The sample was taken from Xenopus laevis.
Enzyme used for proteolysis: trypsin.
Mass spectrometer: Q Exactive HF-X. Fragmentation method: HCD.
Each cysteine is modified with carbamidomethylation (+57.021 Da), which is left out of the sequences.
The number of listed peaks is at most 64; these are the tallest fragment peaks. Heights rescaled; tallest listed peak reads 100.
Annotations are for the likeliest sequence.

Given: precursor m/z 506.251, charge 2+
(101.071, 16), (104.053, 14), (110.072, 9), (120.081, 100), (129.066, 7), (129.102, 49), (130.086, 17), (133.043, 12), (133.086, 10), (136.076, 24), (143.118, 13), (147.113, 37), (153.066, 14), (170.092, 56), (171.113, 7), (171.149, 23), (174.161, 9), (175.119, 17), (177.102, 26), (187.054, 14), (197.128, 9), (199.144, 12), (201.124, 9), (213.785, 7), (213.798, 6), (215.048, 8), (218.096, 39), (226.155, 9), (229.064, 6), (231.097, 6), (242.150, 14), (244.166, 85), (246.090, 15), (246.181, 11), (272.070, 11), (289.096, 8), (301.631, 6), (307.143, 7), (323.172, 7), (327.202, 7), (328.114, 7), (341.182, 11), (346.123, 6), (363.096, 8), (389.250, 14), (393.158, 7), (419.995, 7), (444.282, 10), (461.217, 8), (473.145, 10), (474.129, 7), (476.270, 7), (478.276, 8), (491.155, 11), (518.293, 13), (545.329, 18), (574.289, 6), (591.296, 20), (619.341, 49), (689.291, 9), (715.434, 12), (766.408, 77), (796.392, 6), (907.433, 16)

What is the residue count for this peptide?
It has 8 residues.

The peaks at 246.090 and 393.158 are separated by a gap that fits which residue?
Difference 147.068, in line with phenylalanine (F) (residue mass 147.068).

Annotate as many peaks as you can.
175.12 y1 | 389.25 y3 | 518.29 y4 | 619.34 y5 | 766.41 y6 | 246.09 b2 | 393.16 b3 | 229.06 b2-NH3 | 218.10 a2 | 104.05 M immonium | 120.08 F immonium

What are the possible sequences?
  NMFTELTR: 99%

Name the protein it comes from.
Thrombospondin-2 (thbs2.S, A0A974HHB2), residues 279 to 286.

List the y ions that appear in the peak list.
y1, y3, y4, y5 and y6.